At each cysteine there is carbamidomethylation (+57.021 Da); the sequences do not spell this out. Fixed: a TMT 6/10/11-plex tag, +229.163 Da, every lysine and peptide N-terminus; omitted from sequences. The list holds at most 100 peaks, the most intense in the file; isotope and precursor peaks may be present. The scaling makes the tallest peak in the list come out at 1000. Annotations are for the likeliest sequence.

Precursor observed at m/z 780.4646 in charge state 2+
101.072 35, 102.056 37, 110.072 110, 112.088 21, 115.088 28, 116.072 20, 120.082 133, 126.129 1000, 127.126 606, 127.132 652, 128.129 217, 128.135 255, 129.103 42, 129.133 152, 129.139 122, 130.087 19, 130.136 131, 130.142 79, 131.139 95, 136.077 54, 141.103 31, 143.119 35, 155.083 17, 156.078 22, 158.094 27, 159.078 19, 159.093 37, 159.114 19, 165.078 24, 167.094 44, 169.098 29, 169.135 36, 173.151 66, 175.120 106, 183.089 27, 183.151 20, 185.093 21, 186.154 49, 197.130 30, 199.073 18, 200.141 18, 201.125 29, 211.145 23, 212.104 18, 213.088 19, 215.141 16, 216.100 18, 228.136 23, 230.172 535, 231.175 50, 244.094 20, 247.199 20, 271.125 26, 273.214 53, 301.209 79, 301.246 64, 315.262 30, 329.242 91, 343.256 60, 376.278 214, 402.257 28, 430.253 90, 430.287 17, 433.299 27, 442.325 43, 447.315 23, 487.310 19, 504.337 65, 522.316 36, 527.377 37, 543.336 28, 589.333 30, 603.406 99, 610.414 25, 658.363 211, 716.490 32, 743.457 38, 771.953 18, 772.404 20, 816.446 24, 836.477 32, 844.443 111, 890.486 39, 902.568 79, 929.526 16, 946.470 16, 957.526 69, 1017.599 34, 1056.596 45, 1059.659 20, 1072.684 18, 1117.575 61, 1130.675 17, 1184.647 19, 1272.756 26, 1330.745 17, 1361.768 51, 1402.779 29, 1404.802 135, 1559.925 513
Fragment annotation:
101.072  Q immonium
102.056  E immonium
126.129  reporter
127.126  reporter
127.132  reporter
128.129  reporter
128.135  reporter
129.133  reporter
129.139  reporter
130.136  reporter
130.142  reporter
131.139  reporter
159.093  W immonium
230.172  intact tag
231.175  intact tag isotope
273.214  a1
301.209  b1
376.278  y1
402.257  a2
430.253  b2
487.310  y2-NH3
504.337  y2
543.336  b3
603.406  y3
658.363  b4
716.490  y4
771.953  precursor-NH3²⁺
816.446  a5
844.443  b5
902.568  y5
957.526  b6
1017.599  y6
1056.596  b7
1130.675  y7
1184.647  b8
1559.925  precursor
Top candidate: AEIDWIVQK (99%)
Modifications: only the fixed ones
Formula: C67[13C]8H120N14[15N]2O19
Calculated monoisotopic mass: 1558.9125 Da
Explained intensity: 72%
Protein match: DUF3141 domain-containing protein (H16_A0671, Q0KDV2)
Location: 305-313
Protein's organism: Cupriavidus necator

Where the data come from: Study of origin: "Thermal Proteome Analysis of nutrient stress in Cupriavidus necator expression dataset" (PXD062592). Organism of origin: Cupriavidus necator H16. Recorded for this sample: strain: H16; material: cells. Digestion was done with trypsin. Mass spectrometer: Q Exactive. Where isotope peaks gave a fragment's charge, it was converted to its singly charged m/z.